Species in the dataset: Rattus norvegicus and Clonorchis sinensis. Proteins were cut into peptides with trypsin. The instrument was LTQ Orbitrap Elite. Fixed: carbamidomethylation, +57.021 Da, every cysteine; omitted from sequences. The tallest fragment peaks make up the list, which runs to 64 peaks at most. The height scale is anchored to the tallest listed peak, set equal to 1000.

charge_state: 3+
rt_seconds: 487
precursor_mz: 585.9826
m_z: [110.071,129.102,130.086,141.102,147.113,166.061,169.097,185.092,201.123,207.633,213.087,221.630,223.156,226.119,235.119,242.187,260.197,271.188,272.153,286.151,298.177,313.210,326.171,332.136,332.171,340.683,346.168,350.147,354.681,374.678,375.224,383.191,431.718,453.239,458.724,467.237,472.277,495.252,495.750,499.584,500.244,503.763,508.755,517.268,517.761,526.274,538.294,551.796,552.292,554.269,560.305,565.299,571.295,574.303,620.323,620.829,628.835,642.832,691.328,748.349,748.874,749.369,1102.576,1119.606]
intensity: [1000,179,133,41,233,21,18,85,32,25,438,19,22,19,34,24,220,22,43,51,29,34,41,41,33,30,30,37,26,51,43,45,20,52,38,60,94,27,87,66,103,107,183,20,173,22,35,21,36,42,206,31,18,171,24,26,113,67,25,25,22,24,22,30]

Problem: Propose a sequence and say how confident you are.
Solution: {"RREEHGPATLHPDIK": 0.99}

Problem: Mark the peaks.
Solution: 147.113 y1 | 260.197 y2 | 375.224 y3 | 472.277 y4 | 313.210 b2 | 221.630 b3^2+ | 571.295 b4 | 286.151 b4^2+ | 354.681 b5^2+ | 383.191 b6^2+ | 431.718 b7^2+ | 467.237 b8^2+ | 517.761 b9^2+ | 574.303 b10^2+ | 642.832 b11^2+ | 748.874 b13^2+ | 129.102 y1-H2O | 130.086 y1-NH3 | 242.187 y2-H2O | 554.269 b4-NH3 | 691.328 b5-NH3 | 346.168 b5-NH3^2+ | 748.349 b6-NH3 | 374.678 b6-NH3^2+ | 458.724 b8-NH3^2+ | 508.755 b9-H2O^2+ | 565.299 b10-H2O^2+ | 141.102 internal PA-CO | 169.097 internal PA | 185.092 internal PD-CO | 213.087 internal PD | 226.119 internal GPA | 235.119 internal HP | 326.171 internal PDI | 350.147 internal HPD | 110.071 imm. H | 749.369 b13^2+ isotope

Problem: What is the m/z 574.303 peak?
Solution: At m/z 574.303 the ion is b10^2+, which denotes the first 10 residues (RREEHGPATL), charge 2+.

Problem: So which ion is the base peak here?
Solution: The peak at m/z 110.071 is imm. H: the immonium ion of histidine.

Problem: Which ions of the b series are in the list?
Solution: b2, b3, b4, b5, b6, b7, b8, b9, b10, b11 and b13.

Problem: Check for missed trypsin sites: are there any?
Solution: It contains 2, located after R1 and R2.